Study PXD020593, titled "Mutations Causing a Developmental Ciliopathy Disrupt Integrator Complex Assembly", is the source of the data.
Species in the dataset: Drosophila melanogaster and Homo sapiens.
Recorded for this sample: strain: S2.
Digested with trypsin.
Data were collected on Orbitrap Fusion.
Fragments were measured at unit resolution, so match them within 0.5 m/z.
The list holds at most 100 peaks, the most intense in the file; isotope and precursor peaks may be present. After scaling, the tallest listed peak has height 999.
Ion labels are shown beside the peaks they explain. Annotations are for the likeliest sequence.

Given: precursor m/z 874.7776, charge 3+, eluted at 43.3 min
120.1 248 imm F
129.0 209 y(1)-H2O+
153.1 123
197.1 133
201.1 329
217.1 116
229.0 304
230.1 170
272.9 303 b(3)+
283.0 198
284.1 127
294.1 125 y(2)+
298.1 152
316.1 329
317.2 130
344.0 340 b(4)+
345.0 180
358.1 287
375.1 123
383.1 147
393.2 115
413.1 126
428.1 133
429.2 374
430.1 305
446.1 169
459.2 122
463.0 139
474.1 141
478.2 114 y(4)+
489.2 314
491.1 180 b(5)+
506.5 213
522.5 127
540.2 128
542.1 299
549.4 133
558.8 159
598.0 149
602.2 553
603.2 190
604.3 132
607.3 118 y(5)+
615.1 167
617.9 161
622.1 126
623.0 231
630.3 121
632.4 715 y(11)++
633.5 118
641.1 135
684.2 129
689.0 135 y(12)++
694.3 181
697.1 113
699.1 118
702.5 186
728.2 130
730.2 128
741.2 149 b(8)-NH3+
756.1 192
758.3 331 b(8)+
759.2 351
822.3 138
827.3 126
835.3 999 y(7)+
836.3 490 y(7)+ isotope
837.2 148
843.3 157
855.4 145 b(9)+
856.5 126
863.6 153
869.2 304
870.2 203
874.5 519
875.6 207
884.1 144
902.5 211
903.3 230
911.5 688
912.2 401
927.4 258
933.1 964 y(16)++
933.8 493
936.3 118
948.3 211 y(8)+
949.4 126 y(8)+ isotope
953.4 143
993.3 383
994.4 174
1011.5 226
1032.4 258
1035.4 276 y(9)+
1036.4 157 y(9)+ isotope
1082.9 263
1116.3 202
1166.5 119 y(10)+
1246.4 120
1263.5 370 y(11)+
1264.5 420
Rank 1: SGQAFPGLPPYMLPMSLPMEALFK, firm, 99%
Modifications: none
Chemical formula: C123H188N26O31S3
Calculated mass: 2621.3096 Da
Intensity explained: 30%
Bonds covered: 14 of 23
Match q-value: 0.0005
Protein's organism: Drosophila melanogaster